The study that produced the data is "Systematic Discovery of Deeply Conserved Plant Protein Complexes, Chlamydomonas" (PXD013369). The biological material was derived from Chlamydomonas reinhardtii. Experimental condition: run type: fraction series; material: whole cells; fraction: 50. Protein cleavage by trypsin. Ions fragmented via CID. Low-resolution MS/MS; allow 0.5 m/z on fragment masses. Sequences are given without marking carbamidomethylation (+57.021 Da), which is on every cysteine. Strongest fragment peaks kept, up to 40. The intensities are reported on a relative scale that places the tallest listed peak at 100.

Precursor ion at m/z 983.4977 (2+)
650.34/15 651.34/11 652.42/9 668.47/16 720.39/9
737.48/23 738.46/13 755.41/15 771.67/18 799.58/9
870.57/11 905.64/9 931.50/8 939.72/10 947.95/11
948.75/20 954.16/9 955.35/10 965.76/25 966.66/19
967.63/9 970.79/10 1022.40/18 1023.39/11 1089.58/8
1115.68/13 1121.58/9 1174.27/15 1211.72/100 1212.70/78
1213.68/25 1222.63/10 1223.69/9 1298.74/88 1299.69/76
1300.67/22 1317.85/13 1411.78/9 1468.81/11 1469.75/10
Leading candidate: APGTGNGISPPFAFNLMFK 0.90
Calculated mass: 1964.9819 Da | Precursor mass error: -0.5 ppm | Cleavages seen: 7 of 18 | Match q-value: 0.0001 | Measured neutral mass: 1964.981 Da | Residues the ladder does not order: A1-N6, P10-F12, N15-K19
Ion assignments: 652.42: y5; 668.47: b8; 737.48: b9-H2O; 755.41: b9; 799.58: y6; 870.57: y7; 931.50: b11-H2O; 1211.72: y10; 1212.70: y10 isotope; 1298.74: y11; 1299.69: y11 isotope; 1411.78: y12; 1468.81: y13; 1469.75: y13 isotope